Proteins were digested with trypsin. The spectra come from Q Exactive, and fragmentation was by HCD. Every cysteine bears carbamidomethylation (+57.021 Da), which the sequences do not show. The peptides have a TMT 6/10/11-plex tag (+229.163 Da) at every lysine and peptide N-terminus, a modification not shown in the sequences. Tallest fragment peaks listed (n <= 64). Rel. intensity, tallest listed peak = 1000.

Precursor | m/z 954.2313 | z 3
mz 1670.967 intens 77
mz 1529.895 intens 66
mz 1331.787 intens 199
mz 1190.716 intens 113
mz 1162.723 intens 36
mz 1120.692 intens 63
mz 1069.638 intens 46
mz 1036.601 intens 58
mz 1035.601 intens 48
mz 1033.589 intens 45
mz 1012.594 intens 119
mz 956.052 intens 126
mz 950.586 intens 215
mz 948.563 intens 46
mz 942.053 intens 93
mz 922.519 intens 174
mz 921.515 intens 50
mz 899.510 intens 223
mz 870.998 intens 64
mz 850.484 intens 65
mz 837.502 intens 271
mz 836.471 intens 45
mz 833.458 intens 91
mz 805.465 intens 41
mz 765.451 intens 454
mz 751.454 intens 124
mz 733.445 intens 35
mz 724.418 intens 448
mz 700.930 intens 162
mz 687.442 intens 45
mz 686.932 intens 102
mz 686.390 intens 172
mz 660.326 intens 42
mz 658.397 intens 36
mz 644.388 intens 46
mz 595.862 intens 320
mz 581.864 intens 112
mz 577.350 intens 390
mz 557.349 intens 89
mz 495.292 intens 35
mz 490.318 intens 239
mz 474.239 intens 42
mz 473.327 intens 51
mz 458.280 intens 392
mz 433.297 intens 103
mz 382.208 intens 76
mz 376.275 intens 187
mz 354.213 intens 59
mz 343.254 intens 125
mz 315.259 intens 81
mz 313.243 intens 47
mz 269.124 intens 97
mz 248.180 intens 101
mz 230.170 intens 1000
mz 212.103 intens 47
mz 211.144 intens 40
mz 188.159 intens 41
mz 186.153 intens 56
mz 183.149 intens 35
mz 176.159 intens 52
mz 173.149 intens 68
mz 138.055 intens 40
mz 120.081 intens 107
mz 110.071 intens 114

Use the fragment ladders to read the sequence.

The uncharged mass of the precursor at m/z 954.2313 (3+) is 2859.672 Da.

The y-ion series, read from the C-terminus, with a start of 19.018 (water plus a proton):
y1 376.275: +357.257 = K(+229.16)
y2 433.297: +57.022 = G
y3 490.318: +57.021 = G
y4 577.350: +87.032 = S
y5 724.418: +147.068 = F
y6 837.502: +113.084 = L/I
y7 950.586: +113.084 = L/I
y9 1120.692: +170.106 = a gap that could be A + V, or G + L/I
y11 1331.787: +211.095 = a gap that could be N + P
y? 1670.967: +339.180 = a stretch that the mass alone does not identify
From the final y ion to the full peptide (MH+): 1189.71 = a stretch that the mass alone does not identify

Reading the b ions from the N-terminus, with a proton (1.007) as the start:
b1 343.254: +342.247 = L/I with the terminal +229.16
b2 458.280: +115.026 = D
b3 557.349: +99.069 = V
b4 686.390: +129.041 = E
b5 833.458: +147.068 = F
b6 1190.716: +357.258 = K(+229.16)
b? 1529.895: +339.179 = a stretch that the mass alone does not identify

Combined: LDVEFK<gap 339.179><gap 211.095><gap 170.106>LLFSGGK. These steps give only the mass of each gap. I and L are not distinguished.

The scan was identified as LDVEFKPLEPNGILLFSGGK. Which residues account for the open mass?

339.179 = PLE (calculated 339.179)
211.095 = PN (calculated 211.096)
170.106 = GI (calculated 170.106)
The whole peptide comes to 2859.672 Da, against 2859.672 measured.

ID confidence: confident
Ions assigned: 376.275 = y(1), 433.297 = y(2), 490.318 = y(3), 577.350 = y(4), 724.418 = y(5), 837.502 = y(6), 950.586 = y(7), 1120.692 = y(9), 1331.787 = y(11), 1670.967 = y(14), 343.254 = b(1), 458.280 = b(2), 557.349 = b(3), 686.390 = b(4), 833.458 = b(5), 1190.716 = b(6), 595.862 = b(6)++, 644.388 = b(7)++, 700.930 = b(8)++, 1529.895 = b(9), 765.451 = b(9)++, 870.998 = b(11)++, 899.510 = b(12)++, 956.052 = b(13)++, 1012.594 = b(14)++, 805.465 = b(10)-NH3++, 315.259 = a(1), 658.397 = a(4), 1162.723 = a(6), 948.563 = precursor-NH3+++, 183.149 = int(PL-CO), 211.144 = int(PL), 212.103 = int(PN), 269.124 = int(PNG), 382.208 = int(PNGI), 495.292 = int(PNGIL), 733.445 = int(VEFK), 120.081 = imm F, 230.170 = intact tag